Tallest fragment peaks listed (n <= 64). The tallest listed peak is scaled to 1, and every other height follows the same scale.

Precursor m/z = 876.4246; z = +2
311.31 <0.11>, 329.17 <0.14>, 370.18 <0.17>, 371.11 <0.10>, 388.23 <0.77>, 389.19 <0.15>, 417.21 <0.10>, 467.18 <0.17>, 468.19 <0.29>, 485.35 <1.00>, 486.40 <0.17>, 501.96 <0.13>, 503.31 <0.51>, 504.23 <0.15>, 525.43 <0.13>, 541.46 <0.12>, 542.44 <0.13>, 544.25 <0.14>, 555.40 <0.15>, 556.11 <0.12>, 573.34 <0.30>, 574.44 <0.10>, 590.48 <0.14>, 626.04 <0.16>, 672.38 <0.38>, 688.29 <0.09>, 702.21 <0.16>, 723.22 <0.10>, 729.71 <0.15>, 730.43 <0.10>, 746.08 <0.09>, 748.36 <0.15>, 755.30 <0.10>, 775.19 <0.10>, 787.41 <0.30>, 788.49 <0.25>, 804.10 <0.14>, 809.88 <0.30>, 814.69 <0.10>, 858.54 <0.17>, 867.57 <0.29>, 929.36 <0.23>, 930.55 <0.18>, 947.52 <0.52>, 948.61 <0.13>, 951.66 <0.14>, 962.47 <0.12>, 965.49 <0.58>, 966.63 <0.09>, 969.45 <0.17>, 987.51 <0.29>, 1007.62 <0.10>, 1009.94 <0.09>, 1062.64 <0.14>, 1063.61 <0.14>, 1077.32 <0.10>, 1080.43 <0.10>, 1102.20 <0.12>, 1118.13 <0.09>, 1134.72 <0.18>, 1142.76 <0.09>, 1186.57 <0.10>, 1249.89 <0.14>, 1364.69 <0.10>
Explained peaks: 388.23 [y3 +GRR] | 503.31 [y4 +N(deam)] | 965.49 [y8] | 1080.43 [y9 +D] | 590.48 [y10++ +V] | 626.04 [y11++ +A] | 573.34 [b5] | 672.38 [b6 +V] | 787.41 [b7 +D] | 987.51 [b9 +SL] | 1134.72 [b10 +F] | 1364.69 [b12 +DN(deam)] | 370.18 [y3-H2O] | 748.36 [y6-NH3] | 969.45 [b9-H2O] | 485.35 [y4-H2O or b4-NH3] | 867.57 [prec-H2O++] | 389.19 [y3 isotope] | 504.23 [y4 isotope] | 574.44 [b5 isotope] | 966.63 [y8 isotope]
First choice: MLQEAVDSLFDN(deam)GRR (99%)
Calculated monoisotopic mass: 1750.8308 Da; Precursor error: +2.2 ppm; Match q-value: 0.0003; Protein: DNA-directed RNA polymerase subunit beta' (rpoC, A0A9X5LVD1); Position in protein: 373-387; Taxon: Cutibacterium granulosum; Observed mass: 1750.835 Da; Residues whose order the peaks leave open: M1-E4, S8-L9, G13-R15

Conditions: The origin of the sample is Cutibacterium granulosum DSM 20700. The proteins were cleaved with trypsin. Fragment spectra were generated by CID and measured on Orbitrap Fusion Lumos. Expect fragment mass errors of up to 0.5 m/z.